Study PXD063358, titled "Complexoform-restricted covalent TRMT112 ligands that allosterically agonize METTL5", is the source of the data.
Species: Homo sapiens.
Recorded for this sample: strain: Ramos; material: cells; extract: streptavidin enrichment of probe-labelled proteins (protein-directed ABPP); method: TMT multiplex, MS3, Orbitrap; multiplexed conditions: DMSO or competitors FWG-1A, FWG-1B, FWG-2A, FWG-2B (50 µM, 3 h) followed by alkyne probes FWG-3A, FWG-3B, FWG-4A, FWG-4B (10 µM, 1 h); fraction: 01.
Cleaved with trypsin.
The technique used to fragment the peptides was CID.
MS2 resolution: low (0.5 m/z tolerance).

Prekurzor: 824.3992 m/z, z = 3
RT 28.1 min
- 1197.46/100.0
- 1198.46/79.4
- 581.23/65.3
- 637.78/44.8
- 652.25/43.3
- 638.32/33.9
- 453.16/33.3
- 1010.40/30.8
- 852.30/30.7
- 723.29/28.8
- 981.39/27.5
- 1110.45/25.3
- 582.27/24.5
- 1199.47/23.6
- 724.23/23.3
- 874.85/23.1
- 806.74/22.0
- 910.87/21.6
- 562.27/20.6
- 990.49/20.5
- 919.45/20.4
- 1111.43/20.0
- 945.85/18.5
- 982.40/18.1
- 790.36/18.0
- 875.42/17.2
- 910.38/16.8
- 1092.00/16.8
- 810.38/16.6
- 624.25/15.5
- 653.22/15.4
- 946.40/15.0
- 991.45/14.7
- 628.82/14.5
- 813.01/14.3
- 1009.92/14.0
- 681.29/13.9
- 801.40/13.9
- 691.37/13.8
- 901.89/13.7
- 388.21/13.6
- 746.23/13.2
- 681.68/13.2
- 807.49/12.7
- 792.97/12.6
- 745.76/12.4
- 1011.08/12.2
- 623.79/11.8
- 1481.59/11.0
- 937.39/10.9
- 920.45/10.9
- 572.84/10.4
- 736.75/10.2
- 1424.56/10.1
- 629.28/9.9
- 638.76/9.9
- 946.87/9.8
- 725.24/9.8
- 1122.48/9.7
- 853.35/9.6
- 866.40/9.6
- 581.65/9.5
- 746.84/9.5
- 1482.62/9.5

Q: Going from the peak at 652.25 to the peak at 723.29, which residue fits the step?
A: Peak-to-peak difference 71.04; matches alanine (A), residue mass 71.04.

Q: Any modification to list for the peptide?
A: Yes. Modification list: a TMTpro tag on K3.

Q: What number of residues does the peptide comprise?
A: Number of residues: 20.

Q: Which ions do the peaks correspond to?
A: 453.16: y(3); 581.23: y(4); 652.25: y(5); 723.29: y(6); 852.30: y(7); 981.39: y(8); 1110.45: y(9); 1197.46: y(10); 1424.56: y(13); 1481.59: y(14); 1122.48: y(18)²⁺; 790.36: b(4); 919.45: b(5); 990.49: b(6); 637.78: b(10)²⁺; 681.29: b(11)²⁺; 745.76: b(12)²⁺; 810.38: b(13)²⁺; 874.85: b(14)²⁺; 910.87: b(15)²⁺; 945.85: b(16)²⁺; 1010.40: b(17)²⁺; 1092.00: b(18)²⁺; 628.82: b(10)-H2O²⁺; 801.40: b(13)-H2O²⁺; 653.22: y(5) 13C; 853.35: y(7) 13C; 920.45: b(5) 13C; 982.40: y(8) 13C; 991.45: b(6) 13C; 1111.43: y(9) 13C; 1198.46: y(10) 13C; 1482.62: y(14) 13C

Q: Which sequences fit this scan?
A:
* VEK[+304.2071]EEAGGGISEEEAAQYDR | confident

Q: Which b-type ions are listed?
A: b4, b5, b6, b10, b11, b12, b13, b14, b15, b16, b17 and b18.